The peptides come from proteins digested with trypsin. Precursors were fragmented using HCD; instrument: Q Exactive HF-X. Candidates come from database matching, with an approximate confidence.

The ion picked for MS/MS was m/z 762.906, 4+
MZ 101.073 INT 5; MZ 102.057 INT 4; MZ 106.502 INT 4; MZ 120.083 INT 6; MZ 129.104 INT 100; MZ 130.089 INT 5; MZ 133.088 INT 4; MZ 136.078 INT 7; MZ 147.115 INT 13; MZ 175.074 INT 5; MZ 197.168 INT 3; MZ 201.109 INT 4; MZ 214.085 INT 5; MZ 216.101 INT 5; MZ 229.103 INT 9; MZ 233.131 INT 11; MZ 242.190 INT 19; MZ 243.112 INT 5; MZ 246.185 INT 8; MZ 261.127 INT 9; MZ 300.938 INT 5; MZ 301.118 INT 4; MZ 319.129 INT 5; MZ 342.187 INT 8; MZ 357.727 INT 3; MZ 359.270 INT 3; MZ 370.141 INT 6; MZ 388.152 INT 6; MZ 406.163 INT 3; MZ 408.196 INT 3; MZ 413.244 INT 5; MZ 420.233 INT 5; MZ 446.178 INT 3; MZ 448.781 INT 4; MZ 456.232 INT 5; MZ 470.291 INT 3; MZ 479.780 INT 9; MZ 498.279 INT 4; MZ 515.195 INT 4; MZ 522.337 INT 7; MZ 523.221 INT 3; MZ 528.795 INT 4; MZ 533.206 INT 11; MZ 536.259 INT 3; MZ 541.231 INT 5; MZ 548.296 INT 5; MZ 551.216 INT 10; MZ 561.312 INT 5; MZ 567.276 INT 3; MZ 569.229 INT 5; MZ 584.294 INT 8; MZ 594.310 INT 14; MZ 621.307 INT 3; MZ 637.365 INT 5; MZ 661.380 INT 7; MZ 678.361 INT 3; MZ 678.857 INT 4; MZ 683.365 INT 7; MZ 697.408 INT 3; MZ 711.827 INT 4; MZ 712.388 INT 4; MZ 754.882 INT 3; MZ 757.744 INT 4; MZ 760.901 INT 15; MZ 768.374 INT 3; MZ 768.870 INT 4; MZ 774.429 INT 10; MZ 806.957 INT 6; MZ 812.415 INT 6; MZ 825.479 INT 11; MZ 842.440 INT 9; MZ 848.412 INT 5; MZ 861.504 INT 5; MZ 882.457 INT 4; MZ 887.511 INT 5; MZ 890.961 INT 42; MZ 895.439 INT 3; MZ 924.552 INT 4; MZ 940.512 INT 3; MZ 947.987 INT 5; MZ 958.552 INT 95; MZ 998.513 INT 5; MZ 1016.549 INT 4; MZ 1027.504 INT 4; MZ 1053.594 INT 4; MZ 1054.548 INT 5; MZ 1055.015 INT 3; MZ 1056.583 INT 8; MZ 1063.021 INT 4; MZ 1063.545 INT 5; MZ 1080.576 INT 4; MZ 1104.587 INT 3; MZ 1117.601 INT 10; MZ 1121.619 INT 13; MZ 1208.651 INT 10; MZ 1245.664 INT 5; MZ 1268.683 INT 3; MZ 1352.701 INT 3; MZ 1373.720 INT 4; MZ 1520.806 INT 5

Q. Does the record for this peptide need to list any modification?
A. Negative.

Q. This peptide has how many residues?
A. Residue count: 25.

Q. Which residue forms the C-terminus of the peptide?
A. Lysine, symbol K.

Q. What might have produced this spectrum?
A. IKPMINQVETNPYFQQTELHDYLVK (99%)

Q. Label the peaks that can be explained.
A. y_1 = 147.115 | y_2 = 246.185 | y_3 = 359.270 | y_4 = 522.337 | y_5 = 637.365 | y_6 = 774.429 | y_7 = 887.511 | y_8 = 1016.549 | y_9 = 1117.601 | y_10 = 1245.664 | y_11 = 1373.720 | y_12 = 1520.806 | y_12++ = 760.901 | y_13++ = 842.440 | y_14++ = 890.961 | y_14+++ = 594.310 | y_15++ = 947.987 | y_16++ = 998.513 | y_17++ = 1063.021 | b_2 = 242.190 | b_4 = 470.291 | b_6 = 697.408 | b_7 = 825.479 | b_7++ = 413.244 | b_8 = 924.552 | b_9 = 1053.594 | b_11 = 1268.683 | b_12++ = 683.365 | y_1-H2O = 129.104 | y_1-NH3 = 130.089 | y_11-H2O++ = 678.361 | y_11-NH3++ = 678.857 | y_14-NH3++ = 882.457 | PMI internal = 342.187 | PYF internal = 408.196 | PMIN internal = 456.232 | PYFQ internal = 536.259 | PMINQ internal = 584.294 | imm(Q) = 101.073 | imm(E) = 102.057 | imm(F) = 120.083 | imm(Y) = 136.078
Further peaks fit a co-eluting peptide: SSGSSYPSLLQC(+57.02)LK (2+), giving b_2 = 175.074 | b_4 = 319.129 | b_5 = 406.163 | y_3 = 420.233 | y_4 = 548.296 | b_6 = 569.229 | y_5 = 661.380 | y_7 = 861.504 | y_8 = 958.552 | y_9 = 1121.619 | y_10 = 1208.651 | y_12 = 1352.701